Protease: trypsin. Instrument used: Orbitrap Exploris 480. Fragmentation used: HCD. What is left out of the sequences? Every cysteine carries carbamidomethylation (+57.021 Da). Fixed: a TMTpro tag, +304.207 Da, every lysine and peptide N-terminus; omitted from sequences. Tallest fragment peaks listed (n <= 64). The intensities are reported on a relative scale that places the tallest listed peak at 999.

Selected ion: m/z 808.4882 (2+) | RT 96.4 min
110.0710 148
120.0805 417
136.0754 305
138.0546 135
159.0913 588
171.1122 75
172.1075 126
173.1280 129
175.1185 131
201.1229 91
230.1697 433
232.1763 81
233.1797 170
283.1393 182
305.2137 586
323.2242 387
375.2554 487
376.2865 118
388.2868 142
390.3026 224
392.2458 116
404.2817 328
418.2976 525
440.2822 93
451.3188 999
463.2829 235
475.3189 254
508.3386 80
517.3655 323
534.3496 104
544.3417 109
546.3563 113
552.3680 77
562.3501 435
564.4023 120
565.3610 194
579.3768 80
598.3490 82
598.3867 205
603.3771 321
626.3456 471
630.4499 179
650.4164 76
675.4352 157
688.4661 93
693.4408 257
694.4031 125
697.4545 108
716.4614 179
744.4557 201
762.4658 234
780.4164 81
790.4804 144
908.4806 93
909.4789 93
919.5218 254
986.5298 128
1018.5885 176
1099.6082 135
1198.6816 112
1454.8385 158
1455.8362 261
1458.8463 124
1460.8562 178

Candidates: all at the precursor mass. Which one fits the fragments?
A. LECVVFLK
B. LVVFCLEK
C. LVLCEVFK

Choice C, LVLCEVFK. Matching the b and y ions to the spectrum gives 4 for A, 6 for B and 12 for C.

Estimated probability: 0.99
Annotated peaks:
451.32  y1
598.39  y2
697.45  y3
986.53  y5
1099.61  y6
1198.68  y7
418.30  b1
517.37  b2
630.45  b3
790.48  b4
919.52  b5
1018.59  b6
390.30  a1
120.08  imm F
305.21  cleaved tag